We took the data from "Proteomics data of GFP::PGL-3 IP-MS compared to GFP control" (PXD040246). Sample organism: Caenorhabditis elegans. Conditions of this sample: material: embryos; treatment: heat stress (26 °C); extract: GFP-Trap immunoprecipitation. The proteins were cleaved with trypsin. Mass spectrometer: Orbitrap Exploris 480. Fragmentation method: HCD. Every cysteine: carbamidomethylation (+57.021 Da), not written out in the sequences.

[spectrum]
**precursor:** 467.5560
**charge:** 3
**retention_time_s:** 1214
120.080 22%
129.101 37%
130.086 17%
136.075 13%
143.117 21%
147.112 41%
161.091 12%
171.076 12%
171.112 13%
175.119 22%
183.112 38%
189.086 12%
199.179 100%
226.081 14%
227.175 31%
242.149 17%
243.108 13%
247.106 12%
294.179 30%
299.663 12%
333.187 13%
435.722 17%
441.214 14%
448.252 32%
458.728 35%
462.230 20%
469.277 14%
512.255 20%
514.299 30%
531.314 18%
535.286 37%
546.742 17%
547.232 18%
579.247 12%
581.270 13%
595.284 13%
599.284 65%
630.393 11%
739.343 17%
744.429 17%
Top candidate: IIQNEGM(ox)SAM(ox)FK
Conf.: firm
Modified residues: oxidation on M7 and oxidation on M10; Formula: C59H97N15O20S2; Mass error: -1.0 ppm; Explained intensity: 53%; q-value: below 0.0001; Protein's organism: Caenorhabditis elegans; Neutral mass: 1399.646 Da; Order not fixed by the main ion series: Q3-N4, E5-M7
Fragment ions: 120.080 [Imm-F], 129.101 [y1-H2O], 130.086 [y1-NH3], 147.112 [y1], 199.179 [a2], 227.175 [b2], 294.179 [y2], 441.214 [y3], 448.252 [y4-CH4SO], 469.277 [b4], 512.255 [y4], 535.286 [y5-CH4SO], 581.270 [y5-H2O], 599.284 [y5], 739.343 [y7-CH4SO]